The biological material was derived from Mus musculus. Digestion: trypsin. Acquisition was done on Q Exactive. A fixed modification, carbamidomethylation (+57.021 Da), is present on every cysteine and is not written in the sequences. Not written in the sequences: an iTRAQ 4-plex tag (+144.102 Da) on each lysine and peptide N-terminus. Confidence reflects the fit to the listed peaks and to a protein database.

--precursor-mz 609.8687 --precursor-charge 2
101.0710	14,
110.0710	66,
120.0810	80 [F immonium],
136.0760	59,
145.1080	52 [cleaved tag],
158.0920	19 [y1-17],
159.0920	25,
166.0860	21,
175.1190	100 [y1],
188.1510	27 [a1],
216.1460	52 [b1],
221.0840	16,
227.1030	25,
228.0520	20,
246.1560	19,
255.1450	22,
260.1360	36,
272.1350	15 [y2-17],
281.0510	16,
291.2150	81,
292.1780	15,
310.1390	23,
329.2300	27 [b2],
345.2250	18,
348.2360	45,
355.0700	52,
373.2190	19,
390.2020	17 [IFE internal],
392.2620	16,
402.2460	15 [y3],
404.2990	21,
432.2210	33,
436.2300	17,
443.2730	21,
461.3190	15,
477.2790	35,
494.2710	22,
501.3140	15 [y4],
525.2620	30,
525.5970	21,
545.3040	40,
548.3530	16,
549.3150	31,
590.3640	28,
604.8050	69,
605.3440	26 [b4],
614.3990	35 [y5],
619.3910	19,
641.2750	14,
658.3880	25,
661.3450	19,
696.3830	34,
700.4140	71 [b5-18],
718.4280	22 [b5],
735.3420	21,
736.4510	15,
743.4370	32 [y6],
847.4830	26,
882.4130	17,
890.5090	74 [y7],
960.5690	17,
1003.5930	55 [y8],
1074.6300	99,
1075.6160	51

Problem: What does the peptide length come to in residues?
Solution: Its length is 9 residues.

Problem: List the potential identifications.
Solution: AIFEIVLNR, 0.99

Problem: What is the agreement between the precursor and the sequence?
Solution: Calculation gives m/z 609.8700, hence an error of -2.1 ppm.

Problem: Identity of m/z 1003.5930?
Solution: The ion y8 gives the peak at m/z 1003.5930; it corresponds to the last 8 residues (IFEIVLNR), charge 1+.

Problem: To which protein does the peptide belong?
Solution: U5 small nuclear ribonucleoprotein 200 kDa helicase (Snrnp200, Q6P4T2), residues 1094 to 1102.